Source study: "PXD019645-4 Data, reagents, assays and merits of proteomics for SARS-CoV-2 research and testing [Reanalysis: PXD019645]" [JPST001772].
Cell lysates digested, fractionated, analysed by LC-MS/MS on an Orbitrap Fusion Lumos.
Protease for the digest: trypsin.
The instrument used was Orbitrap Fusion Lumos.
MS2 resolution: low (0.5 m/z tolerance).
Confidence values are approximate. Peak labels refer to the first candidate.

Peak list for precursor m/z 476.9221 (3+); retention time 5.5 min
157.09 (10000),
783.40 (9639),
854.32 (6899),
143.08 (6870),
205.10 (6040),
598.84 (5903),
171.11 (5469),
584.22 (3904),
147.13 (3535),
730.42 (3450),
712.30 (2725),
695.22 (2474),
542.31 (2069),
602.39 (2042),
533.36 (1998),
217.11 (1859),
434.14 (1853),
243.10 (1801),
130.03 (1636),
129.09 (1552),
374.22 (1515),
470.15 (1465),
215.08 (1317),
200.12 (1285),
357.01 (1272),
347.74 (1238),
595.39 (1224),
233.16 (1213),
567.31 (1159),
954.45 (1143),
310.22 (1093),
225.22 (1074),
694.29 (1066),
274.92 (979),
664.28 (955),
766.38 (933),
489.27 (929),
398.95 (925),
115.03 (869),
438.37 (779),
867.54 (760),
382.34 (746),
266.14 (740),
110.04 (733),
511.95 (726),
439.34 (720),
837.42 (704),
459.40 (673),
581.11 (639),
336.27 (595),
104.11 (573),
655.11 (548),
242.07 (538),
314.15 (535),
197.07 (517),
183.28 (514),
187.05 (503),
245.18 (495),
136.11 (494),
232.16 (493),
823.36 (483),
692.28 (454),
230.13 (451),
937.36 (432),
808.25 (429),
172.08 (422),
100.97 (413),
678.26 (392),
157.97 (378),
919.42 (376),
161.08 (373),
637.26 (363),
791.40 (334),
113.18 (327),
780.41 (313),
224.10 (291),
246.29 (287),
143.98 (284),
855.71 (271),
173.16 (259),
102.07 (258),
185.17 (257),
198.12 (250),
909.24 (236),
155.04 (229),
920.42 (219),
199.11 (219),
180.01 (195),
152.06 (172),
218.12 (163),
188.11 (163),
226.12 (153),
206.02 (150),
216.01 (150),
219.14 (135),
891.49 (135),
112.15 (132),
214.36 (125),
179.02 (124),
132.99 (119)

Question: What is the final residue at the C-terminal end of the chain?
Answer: That is lysine (K).

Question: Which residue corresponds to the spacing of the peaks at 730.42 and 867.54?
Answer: The gap is 137.12, which matches histidine (H), residue mass 137.06.

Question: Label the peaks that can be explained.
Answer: y1 (147.13), y3 (374.22), y4 (489.27), y5 (602.39), y6 (730.42), y7 (867.54), y7^2 (434.14), y8 (954.45), y9^2 (542.31), y10^2 (598.84), y11^2 (664.28), b2 (233.16), y1-18 (129.09), y1-17 (130.03), y2-17 (243.10), y9-18^2 (533.36), b2-18 (215.08), a2 (205.10), immonium M (104.11), immonium H (110.04)

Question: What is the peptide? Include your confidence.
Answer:
#1 TMLESHKLDNIK - 99%

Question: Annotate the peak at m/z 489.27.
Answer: m/z 489.27 corresponds to y4, i.e. the last 4 residues (DNIK), charge 1+.

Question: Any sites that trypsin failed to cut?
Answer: 1 altogether: after K7.

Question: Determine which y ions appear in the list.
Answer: y1, y3, y4, y5, y6, y7, y8, y9, y10 and y11.